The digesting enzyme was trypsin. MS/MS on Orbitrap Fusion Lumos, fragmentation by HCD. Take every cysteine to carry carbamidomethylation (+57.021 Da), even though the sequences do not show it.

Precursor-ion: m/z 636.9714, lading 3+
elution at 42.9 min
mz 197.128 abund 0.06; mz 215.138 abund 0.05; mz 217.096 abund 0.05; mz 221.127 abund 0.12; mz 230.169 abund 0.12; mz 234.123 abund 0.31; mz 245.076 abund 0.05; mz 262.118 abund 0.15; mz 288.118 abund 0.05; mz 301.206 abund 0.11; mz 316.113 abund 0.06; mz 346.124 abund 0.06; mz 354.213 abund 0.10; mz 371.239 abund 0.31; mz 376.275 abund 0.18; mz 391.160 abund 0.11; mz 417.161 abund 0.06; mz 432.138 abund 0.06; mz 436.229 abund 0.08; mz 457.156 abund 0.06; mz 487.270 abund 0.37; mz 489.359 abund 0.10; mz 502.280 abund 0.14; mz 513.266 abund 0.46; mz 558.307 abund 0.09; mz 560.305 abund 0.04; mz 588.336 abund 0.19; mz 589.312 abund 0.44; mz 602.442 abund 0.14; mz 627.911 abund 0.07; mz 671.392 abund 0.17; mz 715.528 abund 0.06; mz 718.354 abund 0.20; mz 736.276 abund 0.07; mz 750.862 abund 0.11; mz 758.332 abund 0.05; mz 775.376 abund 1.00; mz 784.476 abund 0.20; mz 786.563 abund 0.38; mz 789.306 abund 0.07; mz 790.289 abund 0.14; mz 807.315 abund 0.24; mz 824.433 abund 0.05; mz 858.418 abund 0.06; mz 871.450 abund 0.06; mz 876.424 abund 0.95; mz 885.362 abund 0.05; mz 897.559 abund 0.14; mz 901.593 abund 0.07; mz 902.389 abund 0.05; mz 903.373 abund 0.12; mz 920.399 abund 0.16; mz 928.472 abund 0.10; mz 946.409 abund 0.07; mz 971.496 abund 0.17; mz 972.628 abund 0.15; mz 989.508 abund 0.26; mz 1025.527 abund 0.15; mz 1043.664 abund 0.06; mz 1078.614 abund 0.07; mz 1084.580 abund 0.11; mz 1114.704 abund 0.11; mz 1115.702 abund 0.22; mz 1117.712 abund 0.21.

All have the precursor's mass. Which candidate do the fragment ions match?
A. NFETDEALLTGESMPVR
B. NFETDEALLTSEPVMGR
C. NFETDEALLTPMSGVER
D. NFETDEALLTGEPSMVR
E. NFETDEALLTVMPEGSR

Selected: A, NFETDEALLTGESMPVR.

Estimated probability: 99%
Assignments: 371.239 = y3+, 502.280 = y4+, 589.312 = y5+, 718.354 = y6+, 775.376 = y7+, 876.424 = y8+, 989.508 = y9+, 262.118 = b2+, 391.160 = b3+, 736.276 = b6+, 807.315 = b7+, 920.399 = b8+, 354.213 = y3-NH3+, 858.418 = y8-H2O+, 971.496 = y9-H2O+, 1084.580 = y10-H2O+, 789.306 = b7-H2O+, 790.289 = b7-NH3+, 902.389 = b8-H2O+, 903.373 = b8-NH3+, 234.123 = a2+, 197.128 = internal PV, 215.138 = internal LT, 245.076 = internal DE, 288.118 = internal TGE, 316.113 = internal DEA, 346.124 = internal ETD, 417.161 = internal TDEA